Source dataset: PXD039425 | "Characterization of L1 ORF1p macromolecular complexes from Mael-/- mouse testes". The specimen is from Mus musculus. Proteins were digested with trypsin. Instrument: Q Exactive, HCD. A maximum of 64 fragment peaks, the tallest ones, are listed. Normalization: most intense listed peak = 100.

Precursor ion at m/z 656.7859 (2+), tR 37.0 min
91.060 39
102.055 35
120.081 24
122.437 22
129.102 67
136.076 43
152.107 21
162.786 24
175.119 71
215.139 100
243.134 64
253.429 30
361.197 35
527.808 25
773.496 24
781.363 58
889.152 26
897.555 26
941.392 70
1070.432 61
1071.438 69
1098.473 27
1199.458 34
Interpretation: LEEC[Carbamidomethyl]YEQWR, near certain
Molecular formula: C57H81N15O19S
Calculated monoisotopic mass: 1311.5554 Da
Explained intensity: 61%
Protein: Meiosis-specific coiled-coil domain-containing protein MEIOC (Meioc, A2AG06)
Protein's organism: Mus musculus
Neutral mass: 1311.557 Da
Residues whose order the peaks leave open: L1-E2, Y5-Q7
Fragment ions: a2 at 215.139, y1 at 175.119, y6 at 941.392, y7 isotope at 1071.438, b2 at 243.134, y7 at 1070.432, y5 at 781.363, Imm-Y at 136.076, Imm-E at 102.055, y2 at 361.197